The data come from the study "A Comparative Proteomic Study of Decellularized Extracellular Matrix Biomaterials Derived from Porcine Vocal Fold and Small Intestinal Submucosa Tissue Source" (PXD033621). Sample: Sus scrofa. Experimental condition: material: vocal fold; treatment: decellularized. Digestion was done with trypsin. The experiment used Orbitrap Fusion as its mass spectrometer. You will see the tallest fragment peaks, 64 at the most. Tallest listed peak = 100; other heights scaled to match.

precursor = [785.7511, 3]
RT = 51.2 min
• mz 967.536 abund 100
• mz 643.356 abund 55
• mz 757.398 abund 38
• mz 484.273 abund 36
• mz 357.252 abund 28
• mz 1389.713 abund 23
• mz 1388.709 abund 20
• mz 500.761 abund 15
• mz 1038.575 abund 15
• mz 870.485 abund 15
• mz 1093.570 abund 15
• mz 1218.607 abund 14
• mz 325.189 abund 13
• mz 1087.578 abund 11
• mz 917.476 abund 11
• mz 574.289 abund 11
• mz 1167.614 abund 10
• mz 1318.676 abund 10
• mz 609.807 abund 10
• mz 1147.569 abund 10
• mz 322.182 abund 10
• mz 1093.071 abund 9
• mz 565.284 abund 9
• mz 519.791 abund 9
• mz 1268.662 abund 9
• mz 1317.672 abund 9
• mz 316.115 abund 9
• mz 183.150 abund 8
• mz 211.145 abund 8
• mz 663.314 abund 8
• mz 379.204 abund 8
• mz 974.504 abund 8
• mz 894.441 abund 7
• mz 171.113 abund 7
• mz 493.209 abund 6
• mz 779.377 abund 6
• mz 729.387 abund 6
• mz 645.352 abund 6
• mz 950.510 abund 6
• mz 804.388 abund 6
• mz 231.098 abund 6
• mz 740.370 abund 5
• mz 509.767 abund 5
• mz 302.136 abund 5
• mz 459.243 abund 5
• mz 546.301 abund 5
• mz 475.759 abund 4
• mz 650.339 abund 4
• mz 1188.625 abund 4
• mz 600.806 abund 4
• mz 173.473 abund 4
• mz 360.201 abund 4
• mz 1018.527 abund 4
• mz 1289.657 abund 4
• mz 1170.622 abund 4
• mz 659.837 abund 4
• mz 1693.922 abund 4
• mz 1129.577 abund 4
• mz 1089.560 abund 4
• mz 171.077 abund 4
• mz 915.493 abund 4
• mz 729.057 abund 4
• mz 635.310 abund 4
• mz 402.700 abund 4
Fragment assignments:
  171.113 b2
  183.150 internal-PL-CO
  211.145 internal-PL
  231.098 internal-TE
  302.136 internal-TEA
  322.182 y5++
  325.189 internal-PLN
  360.201 y3
  379.204 y6++
  475.759 y8-NH3++
  484.273 y8++
  493.209 internal-PEEH
  519.791 y9++
  546.301 y4
  643.356 y5
  650.339 b12-H2O++
  663.314 b6
  740.370 y6-NH3
  757.398 y6
  870.485 y7
  915.493 y16++
  950.510 y8-NH3
  967.536 y8
  974.504 b9
  1038.575 y9
  1087.578 b10
  1093.071 y19++
  1093.570 y19++ M+1
  1167.614 y10
  1170.622 b11-H2O
  1188.625 b11
  1268.662 y11
  1317.672 b12
  1318.676 b12 M+1
  1388.709 b13
  1389.713 b13 M+1
Ranking:
#1 VAPEEHPTLLTEAPLNPK(+58.01)ANR, favoured